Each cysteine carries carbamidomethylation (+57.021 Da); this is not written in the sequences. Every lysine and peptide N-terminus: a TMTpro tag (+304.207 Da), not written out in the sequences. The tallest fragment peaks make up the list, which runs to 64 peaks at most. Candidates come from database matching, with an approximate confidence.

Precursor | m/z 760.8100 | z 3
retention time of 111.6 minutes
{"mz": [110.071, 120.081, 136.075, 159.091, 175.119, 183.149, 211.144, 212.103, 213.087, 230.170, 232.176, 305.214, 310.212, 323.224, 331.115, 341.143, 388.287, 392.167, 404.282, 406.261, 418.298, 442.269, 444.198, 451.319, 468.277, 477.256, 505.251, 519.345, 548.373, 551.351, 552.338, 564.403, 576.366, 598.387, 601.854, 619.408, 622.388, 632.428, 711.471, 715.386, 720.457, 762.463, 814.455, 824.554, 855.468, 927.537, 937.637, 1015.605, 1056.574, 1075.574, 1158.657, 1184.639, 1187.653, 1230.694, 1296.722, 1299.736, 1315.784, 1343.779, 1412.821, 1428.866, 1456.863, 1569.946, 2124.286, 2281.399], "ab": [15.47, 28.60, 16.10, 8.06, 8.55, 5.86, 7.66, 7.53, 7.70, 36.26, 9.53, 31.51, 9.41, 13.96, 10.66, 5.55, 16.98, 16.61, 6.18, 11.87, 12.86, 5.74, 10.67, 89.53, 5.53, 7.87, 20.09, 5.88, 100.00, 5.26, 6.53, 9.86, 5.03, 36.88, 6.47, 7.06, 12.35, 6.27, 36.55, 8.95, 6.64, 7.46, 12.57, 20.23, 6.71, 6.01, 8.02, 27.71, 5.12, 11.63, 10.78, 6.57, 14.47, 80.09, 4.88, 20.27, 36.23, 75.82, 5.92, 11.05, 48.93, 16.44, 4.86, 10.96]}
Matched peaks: 451.319 y1 | 598.387 y2 | 711.471 y3 | 824.554 y4 | 937.637 y5 | 468.277 b1 | 1015.605 b3 | 1230.694 b5 | 1343.779 b6 | 1456.863 b7 | 1569.946 b8 | 1315.784 a6 | 1428.866 a7 | 120.081 immonium F | 136.075 immonium Y | 305.214 intact tag
Call: YKDTNLLILFK
Match probability: 99%
Competing matches: n/a
Mods: only the fixed ones
Matched intensity: 50%
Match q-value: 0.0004
Protein: Lupus La protein homolog (Ssb, P32067)
Residues: 175-185
Taxon: Mus musculus
Stretches of unproven order: K2-D3, T4-N5

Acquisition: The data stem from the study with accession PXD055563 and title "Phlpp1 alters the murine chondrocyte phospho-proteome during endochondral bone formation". organism=Mus musculus. Sample conditions: material: chondrocytes; extract: total protein (unenriched); fraction: 01. Digestion enzyme: trypsin. Acquisition was done on Orbitrap Fusion Lumos.